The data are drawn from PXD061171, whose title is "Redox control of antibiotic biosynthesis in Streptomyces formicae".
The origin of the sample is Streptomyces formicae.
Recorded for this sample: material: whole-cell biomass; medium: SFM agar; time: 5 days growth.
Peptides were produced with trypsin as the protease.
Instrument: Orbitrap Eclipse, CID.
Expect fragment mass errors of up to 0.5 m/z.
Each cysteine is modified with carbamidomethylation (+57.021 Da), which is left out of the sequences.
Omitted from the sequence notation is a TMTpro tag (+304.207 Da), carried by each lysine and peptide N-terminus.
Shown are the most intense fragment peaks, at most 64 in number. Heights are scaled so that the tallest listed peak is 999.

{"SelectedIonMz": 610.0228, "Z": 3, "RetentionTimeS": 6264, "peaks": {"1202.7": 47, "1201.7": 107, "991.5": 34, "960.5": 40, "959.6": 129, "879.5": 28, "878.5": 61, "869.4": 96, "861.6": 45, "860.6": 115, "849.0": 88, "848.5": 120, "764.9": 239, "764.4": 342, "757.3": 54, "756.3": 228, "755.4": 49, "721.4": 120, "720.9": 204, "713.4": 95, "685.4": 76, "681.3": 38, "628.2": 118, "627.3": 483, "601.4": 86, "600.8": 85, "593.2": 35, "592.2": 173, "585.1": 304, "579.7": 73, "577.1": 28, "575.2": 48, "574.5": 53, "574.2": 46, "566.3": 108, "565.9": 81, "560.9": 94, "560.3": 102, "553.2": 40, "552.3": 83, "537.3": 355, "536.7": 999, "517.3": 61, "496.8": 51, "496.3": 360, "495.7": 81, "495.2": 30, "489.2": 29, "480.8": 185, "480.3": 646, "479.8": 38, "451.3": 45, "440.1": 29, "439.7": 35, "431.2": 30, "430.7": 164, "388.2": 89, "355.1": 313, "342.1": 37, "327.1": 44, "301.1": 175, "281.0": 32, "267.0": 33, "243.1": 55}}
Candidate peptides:
1. VIPVFVLEPAASPAGG - fairly high
Molecular formula: C80[13C]7H139N17[15N]2O23; Calculated monoisotopic mass: 1827.0467 Da
Fragment annotation: y4 (301.1) | y5 (388.2) | b5++ (430.7) | b6++ (480.3) | b2 (517.3) | b8++ (601.4) | y8 (627.3) | y8 iso1 (628.2) | b10++ (685.4) | b4 (713.4) | b11++ (720.9) | b12-H2O++ (755.4) | y9 (756.3) | y9 iso1 (757.3) | b12++ (764.4) | b14++ (848.5) | b5 (860.6) | b5 iso1 (861.6) | y10 (869.4) | b6 (959.6) | b6 iso1 (960.5) | b8 (1201.7) | b8 iso1 (1202.7)